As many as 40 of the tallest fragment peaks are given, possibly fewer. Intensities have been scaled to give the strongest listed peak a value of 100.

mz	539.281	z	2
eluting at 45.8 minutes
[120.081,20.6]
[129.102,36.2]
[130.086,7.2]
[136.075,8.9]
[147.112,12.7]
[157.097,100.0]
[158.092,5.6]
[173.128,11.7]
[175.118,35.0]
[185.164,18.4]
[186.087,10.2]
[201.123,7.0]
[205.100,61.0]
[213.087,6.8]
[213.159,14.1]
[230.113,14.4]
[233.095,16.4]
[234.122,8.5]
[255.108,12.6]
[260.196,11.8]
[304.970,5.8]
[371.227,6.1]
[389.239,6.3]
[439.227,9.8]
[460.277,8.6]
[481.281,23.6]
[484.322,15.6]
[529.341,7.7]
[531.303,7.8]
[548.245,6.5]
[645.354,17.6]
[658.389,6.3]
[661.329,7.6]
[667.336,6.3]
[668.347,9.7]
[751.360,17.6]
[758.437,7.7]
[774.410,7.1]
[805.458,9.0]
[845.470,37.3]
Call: TMSLNAAELK (confidence 99%)
Monoisotopic mass: 1076.5536 Da | Explained intensity: 36% | Cleavages seen: 7 of 9 | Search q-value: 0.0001 | Stretches of unproven order: T1-M2, N5-A6
Annotation: 129.102 (y1-H2O), 130.086 (y1-NH3), 147.112 (y1), 205.100 (a2), 233.095 (b2), 260.196 (y2), 371.227 (y3-H2O), 389.239 (y3), 460.277 (y4), 645.354 (y6), 758.437 (y7), 845.470 (y8)

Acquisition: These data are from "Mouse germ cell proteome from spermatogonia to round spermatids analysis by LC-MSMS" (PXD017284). The sample was taken from Mus musculus. Experimental condition: material: male germ cells; fraction: fraction 2. Protease for the digest: trypsin. Fragmentation by HCD; spectra measured on Q Exactive HF.